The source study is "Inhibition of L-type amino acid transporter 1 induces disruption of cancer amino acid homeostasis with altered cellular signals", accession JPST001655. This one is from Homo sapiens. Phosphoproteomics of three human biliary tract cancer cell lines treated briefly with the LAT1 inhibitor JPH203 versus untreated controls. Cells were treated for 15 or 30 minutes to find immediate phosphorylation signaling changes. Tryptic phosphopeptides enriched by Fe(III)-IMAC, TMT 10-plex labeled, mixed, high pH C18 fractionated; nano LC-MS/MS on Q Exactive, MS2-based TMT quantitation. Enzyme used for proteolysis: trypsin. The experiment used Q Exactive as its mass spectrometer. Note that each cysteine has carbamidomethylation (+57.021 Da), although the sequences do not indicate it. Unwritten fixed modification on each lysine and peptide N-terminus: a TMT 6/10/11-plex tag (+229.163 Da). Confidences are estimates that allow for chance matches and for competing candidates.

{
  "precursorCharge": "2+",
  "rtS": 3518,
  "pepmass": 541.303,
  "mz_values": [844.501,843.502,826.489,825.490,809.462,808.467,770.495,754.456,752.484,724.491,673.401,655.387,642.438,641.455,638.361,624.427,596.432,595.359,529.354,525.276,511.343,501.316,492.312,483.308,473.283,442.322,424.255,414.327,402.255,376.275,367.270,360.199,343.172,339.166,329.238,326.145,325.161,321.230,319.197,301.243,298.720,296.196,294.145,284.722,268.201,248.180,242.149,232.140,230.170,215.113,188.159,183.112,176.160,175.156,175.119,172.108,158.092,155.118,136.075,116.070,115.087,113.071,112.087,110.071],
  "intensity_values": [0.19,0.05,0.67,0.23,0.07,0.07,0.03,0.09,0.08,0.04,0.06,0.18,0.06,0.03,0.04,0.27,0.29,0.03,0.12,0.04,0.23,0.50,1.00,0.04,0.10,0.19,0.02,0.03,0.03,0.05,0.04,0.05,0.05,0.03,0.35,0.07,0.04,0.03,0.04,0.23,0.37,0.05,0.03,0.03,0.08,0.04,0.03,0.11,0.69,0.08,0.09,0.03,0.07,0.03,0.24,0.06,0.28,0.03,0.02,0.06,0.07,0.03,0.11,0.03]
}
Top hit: VLS[Phospho]LQGR, probability 0.99
Molecular formula: C41[13C]4H82N12[15N]O15P; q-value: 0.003; Organism: Homo sapiens; Neutral mass: 1080.591 Da; Residues whose order the peaks leave open: none
What each peak is: 492.312 [prec-H3PO4++] | 230.170 [intact tag] | 329.238 [b1+] | 158.092 [y1-NH3+] | 624.427 [b4-H3PO4+] | 175.119 [y1+] | 301.243 [a1+] | 511.343 [b3-H3PO4+] | 442.322 [b2+] | 655.387 [y6-H3PO4+] | 232.140 [y2+] | 112.087 [Imm-R-NH3] | 473.283 [y4+] | 215.113 [y2-NH3+] | 752.484 [b5-H3PO4+] | 360.199 [y3+] | 343.172 [y3-NH3+] | 242.149 [int. LQ] | 414.327 [a2+]